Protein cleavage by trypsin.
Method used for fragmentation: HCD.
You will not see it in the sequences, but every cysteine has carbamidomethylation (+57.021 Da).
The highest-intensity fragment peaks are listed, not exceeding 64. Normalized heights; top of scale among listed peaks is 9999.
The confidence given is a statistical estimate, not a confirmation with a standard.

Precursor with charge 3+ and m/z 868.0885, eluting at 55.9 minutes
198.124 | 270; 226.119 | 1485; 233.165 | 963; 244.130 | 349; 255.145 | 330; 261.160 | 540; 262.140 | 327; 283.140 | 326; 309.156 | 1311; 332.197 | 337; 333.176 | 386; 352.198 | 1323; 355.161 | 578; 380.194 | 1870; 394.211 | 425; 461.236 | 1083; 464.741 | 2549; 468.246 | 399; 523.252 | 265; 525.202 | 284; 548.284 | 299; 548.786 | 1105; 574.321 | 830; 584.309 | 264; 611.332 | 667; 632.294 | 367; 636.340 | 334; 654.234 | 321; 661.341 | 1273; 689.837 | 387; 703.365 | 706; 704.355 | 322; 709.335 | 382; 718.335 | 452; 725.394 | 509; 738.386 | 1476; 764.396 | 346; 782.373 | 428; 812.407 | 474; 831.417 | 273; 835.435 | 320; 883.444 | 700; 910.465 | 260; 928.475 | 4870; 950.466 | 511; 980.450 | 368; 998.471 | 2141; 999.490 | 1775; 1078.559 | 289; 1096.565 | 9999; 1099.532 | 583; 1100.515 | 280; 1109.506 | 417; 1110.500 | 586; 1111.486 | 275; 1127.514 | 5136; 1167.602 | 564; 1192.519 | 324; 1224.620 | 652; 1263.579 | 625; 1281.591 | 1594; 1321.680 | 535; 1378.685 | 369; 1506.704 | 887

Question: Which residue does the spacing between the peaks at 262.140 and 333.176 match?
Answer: They sit 71.036 apart, and that matches alanine (A) (residue mass 71.037).

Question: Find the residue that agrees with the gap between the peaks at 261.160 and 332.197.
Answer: The gap comes to 71.037. The residue that fits is alanine (A), residue mass 71.037.

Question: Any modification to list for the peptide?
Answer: The answer is no.

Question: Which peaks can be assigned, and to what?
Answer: 198.124 int(PQ-CO), 226.119 int(PQ), 233.165 a2, 244.130 y2-H2O, 261.160 b2, 262.140 y2, 283.140 int(GPGA), 309.156 int(PGPG), 332.197 b3, 333.176 y3, 355.161 int(PQE), 380.194 int(PGPGA), 394.211 int(PAPQ), 461.236 y5, 464.741 y9^2, 468.246 int(PQEL), 523.252 int(PAPQE), 548.786 y11^2, 574.321 y6, 584.309 y12^2, 611.332 b6, 632.294 b13-H2O^2, 636.340 int(PAPQEL), 661.341 y14^2, 703.365 y7, 709.335 b15-H2O^2, 718.335 b15^2, 738.386 y16^2, 812.407 b8, 831.417 y8, 883.444 b9, 910.465 y9-H2O, 928.475 y9, 980.450 b10-H2O, 998.471 b10, 1078.559 y11-H2O, 1096.565 y11, 1100.515 y23^2, 1109.506 b11-H2O, 1127.514 b11, 1167.602 y12, 1224.620 y13, 1263.579 b13-H2O, 1281.591 b13, 1321.680 y14, 1378.685 y15, 1506.704 b16

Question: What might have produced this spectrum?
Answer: FLAAAHNSADEPGPGAPAPQELGAADK
Confidence: 99%

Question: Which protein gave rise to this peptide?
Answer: Golgin subfamily A member 8H (GOLGA8H, P0CJ92), residues 546 to 572 (not unique: other genes encoding it, 6).